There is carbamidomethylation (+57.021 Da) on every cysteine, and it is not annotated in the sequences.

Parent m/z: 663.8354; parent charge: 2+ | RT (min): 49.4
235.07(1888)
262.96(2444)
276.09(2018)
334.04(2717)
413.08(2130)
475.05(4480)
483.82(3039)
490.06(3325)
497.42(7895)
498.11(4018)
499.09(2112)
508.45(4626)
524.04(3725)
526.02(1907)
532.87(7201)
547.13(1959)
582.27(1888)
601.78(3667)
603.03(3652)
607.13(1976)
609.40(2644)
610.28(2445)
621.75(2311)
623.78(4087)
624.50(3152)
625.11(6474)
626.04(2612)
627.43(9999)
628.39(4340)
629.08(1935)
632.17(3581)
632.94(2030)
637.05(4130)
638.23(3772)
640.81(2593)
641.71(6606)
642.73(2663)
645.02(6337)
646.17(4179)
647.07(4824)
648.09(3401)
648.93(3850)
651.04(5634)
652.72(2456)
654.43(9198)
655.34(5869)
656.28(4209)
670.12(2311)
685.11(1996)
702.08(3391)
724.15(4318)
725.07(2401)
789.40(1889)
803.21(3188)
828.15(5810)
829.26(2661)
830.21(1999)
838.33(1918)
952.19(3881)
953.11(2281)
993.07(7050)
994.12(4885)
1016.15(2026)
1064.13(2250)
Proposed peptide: GFAVDIVTTEM[Oxidation]K (prob. 0.99)
Modifications: oxidation on M11; Matched intensity: 21%; Bond coverage: 6 of 11; Residues whose order the peaks leave open: G1-A3, T9-K12
Annotated peaks: 654.43 is parent-H2O(2+), 625.11 is y5, 724.15 is y6, 952.19 is y8, 524.04 is y4, 702.08 is b7, 490.06 is b5, 803.21 is b8, 626.04 is y5 M+1, 725.07 is y6 M+1, 953.11 is y8 M+1, 276.09 is b3, 607.13 is y5-H2O, 526.02 is y9(2+)

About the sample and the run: Proteins were proteolysed with trypsin. Fragment ions were generated by CID. Fragments were measured at unit resolution, so match them within 0.5 m/z.